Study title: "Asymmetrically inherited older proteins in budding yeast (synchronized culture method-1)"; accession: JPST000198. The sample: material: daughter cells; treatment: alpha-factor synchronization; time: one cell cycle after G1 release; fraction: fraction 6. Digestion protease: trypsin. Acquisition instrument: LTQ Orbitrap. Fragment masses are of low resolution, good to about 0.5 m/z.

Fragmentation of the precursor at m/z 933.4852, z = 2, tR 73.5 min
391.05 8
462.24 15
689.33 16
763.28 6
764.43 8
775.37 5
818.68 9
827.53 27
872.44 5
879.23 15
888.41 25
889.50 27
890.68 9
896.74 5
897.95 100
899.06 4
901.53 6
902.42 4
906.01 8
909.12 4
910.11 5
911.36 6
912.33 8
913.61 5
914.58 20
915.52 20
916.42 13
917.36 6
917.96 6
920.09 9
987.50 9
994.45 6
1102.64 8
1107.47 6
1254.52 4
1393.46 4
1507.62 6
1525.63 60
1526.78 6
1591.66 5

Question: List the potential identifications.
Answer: LVKPSSFIDDNEFVQK (99%)

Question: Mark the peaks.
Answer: 1525.63 [y13] | 827.53 [y14++] | 879.23 [y7] | 987.50 [b9] | 818.68 [y14-H2O++] | 764.43 [y6] | 1102.64 [b10] | 1507.62 [y13-H2O] | 1107.47 [y9] | 1526.78 [y13 M+1] | 994.45 [y8] | 763.28 [y13++] | 1591.66 [b14] | 872.44 [b8] | 1254.52 [y10]

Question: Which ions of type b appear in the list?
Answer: b8, b9, b10 and b14.

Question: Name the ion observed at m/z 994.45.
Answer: At m/z 994.45 the ion is y8, which denotes the last 8 residues (DDNEFVQK), charge 1+.

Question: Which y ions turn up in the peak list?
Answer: y6, y7, y8, y9, y10, y13 and y14.

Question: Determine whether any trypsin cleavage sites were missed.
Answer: There are none.